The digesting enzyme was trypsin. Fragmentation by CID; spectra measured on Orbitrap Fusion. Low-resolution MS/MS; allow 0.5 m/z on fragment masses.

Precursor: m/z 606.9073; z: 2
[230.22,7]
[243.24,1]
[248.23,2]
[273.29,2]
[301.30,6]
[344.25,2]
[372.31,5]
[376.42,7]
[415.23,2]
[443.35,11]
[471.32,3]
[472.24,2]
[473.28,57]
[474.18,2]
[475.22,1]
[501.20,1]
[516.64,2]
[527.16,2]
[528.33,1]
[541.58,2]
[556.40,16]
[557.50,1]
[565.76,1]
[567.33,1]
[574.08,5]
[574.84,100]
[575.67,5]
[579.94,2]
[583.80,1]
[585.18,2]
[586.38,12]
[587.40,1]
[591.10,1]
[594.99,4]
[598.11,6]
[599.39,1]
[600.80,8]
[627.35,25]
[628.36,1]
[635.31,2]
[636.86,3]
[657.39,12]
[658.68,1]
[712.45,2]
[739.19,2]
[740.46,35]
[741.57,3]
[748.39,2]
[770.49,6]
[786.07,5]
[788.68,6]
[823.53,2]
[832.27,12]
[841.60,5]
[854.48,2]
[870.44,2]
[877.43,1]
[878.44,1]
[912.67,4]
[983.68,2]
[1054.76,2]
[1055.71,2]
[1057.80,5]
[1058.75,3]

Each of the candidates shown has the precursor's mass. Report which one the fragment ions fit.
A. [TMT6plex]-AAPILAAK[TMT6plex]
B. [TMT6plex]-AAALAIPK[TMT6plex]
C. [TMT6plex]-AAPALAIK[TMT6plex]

Option B: [TMT6plex]-AAALAIPK[TMT6plex].

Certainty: very strong
Ion assignments:
ion	m/z
b1	301.30
b2	372.31
y1	376.42
b3	443.35
y2	473.28
y2 isotope	474.18
b4	556.40
b4 isotope	557.50
y3	586.38
y3 isotope	587.40
precursor-H2O 2+	598.11
b5	627.35
b5 isotope	628.36
y4	657.39
a6	712.45
b6	740.46
b6 isotope	741.57
y5	770.49
y6	841.60
y7	912.67